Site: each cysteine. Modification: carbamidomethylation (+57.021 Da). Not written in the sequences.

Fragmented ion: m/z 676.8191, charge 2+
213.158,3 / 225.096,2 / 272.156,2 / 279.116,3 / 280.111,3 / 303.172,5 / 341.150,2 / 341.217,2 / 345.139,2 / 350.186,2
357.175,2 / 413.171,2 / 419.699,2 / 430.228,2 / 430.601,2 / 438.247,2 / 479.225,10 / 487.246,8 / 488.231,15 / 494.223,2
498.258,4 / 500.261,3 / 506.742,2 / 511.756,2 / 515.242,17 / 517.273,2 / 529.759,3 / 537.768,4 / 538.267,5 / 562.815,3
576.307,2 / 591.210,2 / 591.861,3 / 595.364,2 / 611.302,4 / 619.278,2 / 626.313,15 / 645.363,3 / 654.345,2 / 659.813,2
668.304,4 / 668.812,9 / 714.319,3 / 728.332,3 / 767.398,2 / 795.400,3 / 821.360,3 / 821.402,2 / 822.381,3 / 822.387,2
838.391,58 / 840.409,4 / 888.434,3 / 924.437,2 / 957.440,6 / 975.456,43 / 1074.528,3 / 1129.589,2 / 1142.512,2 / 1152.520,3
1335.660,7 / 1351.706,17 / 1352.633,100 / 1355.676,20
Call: MFVHPDQHWR [almost certain, 99%]
Modifications: none
Intensity explained: 67%
Bond coverage: 6 of 9
Neutral mass: 1351.624 Da
Stretches of unproven order: P5-D6, H8-R10
Peak assignments: [(279.116, "b2"), (350.186, "a3"), (419.699, "y6 2+"), (479.225, "y7-H2O 2+"), (487.246, "a4"), (488.231, "y7 2+"), (498.258, "y3"), (515.242, "b4"), (537.768, "y8 2+"), (538.267, "y8 2+ M+1"), (611.302, "y9 2+"), (626.313, "y4"), (668.304, "precursor-NH3 2+"), (821.360, "y6-NH3"), (838.391, "y6"), (957.440, "y7-H2O"), (975.456, "y7"), (1074.528, "y8"), (1352.633, "precursor")]
Further peaks fit a co-eluting peptide: HSGALSELEPDAK, 2+, precursor 677.33. Ions: b2 225.096, y4 430.228, b8 795.400, y8 888.434, b9 924.437

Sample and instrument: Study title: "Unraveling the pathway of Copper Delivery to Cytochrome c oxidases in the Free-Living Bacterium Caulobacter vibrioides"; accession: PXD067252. Taxon: Caulobacter vibrioides NA1000. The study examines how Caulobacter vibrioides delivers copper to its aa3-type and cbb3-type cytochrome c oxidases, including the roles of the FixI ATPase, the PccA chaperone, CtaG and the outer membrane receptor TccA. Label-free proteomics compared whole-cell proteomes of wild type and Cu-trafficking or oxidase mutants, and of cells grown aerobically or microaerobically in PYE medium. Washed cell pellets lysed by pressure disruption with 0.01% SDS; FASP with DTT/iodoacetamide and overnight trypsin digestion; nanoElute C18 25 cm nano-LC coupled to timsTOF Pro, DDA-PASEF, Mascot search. Experimental condition: strain: NA1000; material: whole cells. For digestion, trypsin was used. Acquisition instrument: timsTOF Pro.